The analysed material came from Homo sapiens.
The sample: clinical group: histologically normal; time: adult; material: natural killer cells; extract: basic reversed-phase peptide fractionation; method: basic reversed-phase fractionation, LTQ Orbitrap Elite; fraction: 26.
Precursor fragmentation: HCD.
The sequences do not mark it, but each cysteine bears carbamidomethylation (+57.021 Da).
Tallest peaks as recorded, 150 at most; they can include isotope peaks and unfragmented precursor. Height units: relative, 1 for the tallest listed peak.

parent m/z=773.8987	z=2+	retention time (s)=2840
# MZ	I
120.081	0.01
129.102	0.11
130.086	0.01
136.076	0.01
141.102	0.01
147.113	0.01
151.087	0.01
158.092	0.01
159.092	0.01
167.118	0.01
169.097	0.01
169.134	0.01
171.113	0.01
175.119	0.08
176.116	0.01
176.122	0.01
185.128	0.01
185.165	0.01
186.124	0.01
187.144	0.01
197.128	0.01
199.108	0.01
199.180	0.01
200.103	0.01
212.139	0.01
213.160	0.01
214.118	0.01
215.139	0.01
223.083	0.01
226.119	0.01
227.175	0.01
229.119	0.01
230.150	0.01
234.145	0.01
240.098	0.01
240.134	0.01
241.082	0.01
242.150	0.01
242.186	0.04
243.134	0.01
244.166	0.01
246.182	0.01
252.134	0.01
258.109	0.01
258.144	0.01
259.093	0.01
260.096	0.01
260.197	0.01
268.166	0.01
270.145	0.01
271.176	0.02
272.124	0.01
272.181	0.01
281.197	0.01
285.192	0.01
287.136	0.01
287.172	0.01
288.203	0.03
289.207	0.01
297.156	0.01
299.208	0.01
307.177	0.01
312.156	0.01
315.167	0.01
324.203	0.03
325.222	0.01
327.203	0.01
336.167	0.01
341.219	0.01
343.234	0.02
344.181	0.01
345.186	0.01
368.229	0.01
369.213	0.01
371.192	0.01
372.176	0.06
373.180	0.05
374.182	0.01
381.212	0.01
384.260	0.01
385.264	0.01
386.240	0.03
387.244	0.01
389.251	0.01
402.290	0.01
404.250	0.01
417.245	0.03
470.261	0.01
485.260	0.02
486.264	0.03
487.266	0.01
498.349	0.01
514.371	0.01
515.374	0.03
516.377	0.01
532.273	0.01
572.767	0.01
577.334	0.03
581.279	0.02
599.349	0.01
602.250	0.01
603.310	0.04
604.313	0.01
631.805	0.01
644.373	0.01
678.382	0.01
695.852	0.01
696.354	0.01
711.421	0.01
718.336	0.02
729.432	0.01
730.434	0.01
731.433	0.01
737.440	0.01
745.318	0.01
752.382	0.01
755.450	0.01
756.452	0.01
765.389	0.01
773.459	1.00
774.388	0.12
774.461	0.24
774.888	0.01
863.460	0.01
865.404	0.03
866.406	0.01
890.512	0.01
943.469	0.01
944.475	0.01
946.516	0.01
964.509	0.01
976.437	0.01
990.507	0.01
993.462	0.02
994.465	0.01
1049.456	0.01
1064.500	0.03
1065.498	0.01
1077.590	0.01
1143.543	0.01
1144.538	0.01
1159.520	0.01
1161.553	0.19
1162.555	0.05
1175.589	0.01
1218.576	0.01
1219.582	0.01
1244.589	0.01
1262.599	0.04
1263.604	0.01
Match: [Carbamyl]-LKTPAQFDADELR
Confidence: 99%
Next best: none
PTMs: carbamylation on the N-terminus; Chemical formula: C67H107N19O23; Calculated mass: 1545.7787 Da; Precursor error: +2.7 ppm; Cleavages seen: 12 of 12; Source protein: Annexin A1 (ANXA1, P04083); Protein positions: 112-124; Species: Homo sapiens; Observed mass: 1545.783 Da; Order not fixed by the main ion series: none
Identified fragments: immonium F = 120.081; a1 = 129.102; internal PA-CO = 141.102; y1-NH3 = 158.092; internal PA = 169.097; internal TP-CO = 171.113; y1 = 175.119; y1 iso1 = 176.122; internal TP = 199.108; internal AQ = 200.103; internal KT-H2O = 212.139; internal EL-CO = 215.139; internal KT = 230.150; internal EL = 243.134; internal TPA-H2O = 252.134; b2-NH3 = 268.166; internal TPA = 270.145; y2-NH3 = 271.176; y2-NH3 iso1 = 272.181; b2 = 285.192; y2 = 288.203; y2 iso1 = 289.207; internal PAQ = 297.156; internal KTP = 327.203; b3-H2O = 368.229; b3-NH3 = 369.213; b3 = 386.240; b3 iso1 = 387.244; y3 = 417.245; y4 = 532.273; y10-NH3++ = 572.767; y10++ = 581.279; y5 = 603.310; y5 iso1 = 604.313; y11++ = 631.805; y12++ = 695.852; y12++ iso1 = 696.354; y6 = 718.336; precursor-NH3++ = 765.389; y7 = 865.404; y7 iso1 = 866.406; b8 = 944.475; y8-NH3 = 976.437; y8 = 993.462; y8 iso1 = 994.465; y9 = 1064.500; y9 iso1 = 1065.498; y10-H2O = 1143.543; y10 = 1161.553; y10 iso1 = 1162.555; y11-H2O = 1244.589; y11 = 1262.599; y11 iso1 = 1263.604